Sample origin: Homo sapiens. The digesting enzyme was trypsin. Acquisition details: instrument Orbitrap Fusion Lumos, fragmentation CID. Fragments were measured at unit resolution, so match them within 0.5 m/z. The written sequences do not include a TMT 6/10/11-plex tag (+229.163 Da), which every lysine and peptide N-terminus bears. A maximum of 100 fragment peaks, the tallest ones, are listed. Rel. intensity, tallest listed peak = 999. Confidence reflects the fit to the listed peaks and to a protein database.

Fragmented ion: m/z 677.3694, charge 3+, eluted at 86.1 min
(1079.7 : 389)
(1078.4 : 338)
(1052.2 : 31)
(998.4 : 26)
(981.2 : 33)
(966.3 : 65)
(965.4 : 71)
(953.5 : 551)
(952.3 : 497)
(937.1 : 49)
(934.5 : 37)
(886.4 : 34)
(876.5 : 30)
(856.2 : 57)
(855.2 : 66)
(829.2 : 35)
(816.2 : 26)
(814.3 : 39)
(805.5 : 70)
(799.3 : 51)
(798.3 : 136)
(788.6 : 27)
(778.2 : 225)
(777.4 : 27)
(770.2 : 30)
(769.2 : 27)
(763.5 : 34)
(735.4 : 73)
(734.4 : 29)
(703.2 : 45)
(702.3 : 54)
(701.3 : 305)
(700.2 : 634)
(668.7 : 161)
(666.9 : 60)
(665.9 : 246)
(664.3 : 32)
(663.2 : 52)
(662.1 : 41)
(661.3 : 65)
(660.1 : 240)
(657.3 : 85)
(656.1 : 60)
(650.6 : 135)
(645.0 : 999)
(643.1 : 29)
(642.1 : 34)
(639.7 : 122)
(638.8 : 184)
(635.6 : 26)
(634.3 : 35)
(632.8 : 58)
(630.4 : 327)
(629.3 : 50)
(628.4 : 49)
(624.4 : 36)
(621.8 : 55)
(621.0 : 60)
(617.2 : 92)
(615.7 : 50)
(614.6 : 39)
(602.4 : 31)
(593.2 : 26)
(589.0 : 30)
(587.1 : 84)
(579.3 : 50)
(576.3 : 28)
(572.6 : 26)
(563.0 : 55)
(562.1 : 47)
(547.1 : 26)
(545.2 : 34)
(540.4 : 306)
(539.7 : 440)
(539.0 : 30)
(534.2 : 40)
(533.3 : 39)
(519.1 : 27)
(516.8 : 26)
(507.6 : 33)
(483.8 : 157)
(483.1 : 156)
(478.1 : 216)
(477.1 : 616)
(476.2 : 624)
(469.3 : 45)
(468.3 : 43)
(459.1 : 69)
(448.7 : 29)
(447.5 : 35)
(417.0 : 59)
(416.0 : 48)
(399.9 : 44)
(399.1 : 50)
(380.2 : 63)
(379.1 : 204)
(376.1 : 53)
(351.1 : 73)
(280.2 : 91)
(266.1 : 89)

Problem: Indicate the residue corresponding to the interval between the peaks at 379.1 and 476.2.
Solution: The gap is 97.1, which matches proline (P), residue mass 97.1.

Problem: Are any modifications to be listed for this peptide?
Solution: Yes. Modification(s): oxidation on M19.

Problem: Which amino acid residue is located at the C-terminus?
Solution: Residue: methionine (M).

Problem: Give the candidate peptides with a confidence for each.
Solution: TVQAAPPALPGPPGAPVNM[Oxidation]
Conf.: 99%
Lower-ranked matches: n/a

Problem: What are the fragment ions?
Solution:
280.2	y2
379.1	y3
380.2	y3 isotope
476.2	y4
539.7	b9++
547.1	y5
587.1	y6-NH3
617.2	b11++ or y13++
629.3	b4
700.2	b5
701.3	y7
702.3	y7 isotope
778.2	b15++
798.3	y8
799.3	y8 isotope
952.3	y10
965.4	b8

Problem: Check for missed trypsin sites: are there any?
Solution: No missed cleavages.